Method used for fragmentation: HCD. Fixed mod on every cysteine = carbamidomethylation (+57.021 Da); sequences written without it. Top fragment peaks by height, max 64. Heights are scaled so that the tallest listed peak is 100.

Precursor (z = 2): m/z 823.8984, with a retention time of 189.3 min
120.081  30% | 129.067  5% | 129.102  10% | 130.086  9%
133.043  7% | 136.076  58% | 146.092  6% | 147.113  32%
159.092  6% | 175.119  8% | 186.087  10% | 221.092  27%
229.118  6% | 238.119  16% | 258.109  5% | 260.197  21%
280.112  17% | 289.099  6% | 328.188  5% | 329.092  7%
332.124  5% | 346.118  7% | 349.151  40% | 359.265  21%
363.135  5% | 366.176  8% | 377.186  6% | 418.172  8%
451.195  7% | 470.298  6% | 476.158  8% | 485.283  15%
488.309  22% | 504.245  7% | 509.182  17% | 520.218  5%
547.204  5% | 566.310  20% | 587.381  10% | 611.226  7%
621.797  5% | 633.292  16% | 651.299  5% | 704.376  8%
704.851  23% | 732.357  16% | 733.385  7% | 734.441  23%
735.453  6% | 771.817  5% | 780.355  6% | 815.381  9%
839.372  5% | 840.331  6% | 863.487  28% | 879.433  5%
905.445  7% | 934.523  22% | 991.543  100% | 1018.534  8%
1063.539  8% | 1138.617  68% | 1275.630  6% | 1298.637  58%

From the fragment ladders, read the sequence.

Precursor: m/z 823.8984; charge: 2+; neutral mass: 1645.782 Da.

Stepping through the y ions from the C-terminus, beginning from water plus a proton (19.018):
y1 147.113: +128.095 = K
y2 260.197: +113.084 = L/I
y3 359.265: +99.068 = V
y4 488.309: +129.044 = E
y5 587.381: +99.072 = V
y6 734.441: +147.060 = F
y7 863.487: +129.046 = E
y8 934.523: +71.036 = A
y9 991.543: +57.020 = G
y10 1138.617: +147.074 = F
y11 1298.637: +160.020 = C(+57.02)
Between the last y ion and the whole peptide (MH+): 348.15 = residues left unassigned

b series | from N-terminus | start H+ (1.007):
b2 221.092: +220.085 = tentatively G + Y, order unknown
b3 349.151: +128.059 = Q
b4 509.182: +160.031 = C(+57.02)

These steps get as far as [gap 220.085]QCFGAEFVEVLK, leaving the gaps open. L stands for leucine or isoleucine, which have the same mass.

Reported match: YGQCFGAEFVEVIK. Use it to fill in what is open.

Gap 220.085 -> YG (220.085)
Calculated mass 1645.781 Da; observed 1645.782 Da.

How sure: 99%
Marked peaks: 120.081 Imm-F; 129.067 internal-GA; 129.102 y1-H2O; 130.086 y1-NH3; 133.043 Imm-C(cam); 136.076 Imm-Y; 147.113 y1; 186.087 internal-GQ; 221.092 b2; 229.118 internal-VE; 258.109 internal-GAE; 260.197 y2; 289.099 internal-QC; 328.188 internal-VEV; 332.124 b3-NH3; 346.118 internal-GQC; 349.151 b3; 359.265 y3; 470.298 y4-H2O; 488.309 y4; 509.182 b4; 587.381 y5; 704.851 y12-H2O^2+; 734.441 y6; 815.381 parent-NH3^2+; 863.487 y7; 934.523 y8; 991.543 y9; 1138.617 y10; 1298.637 y11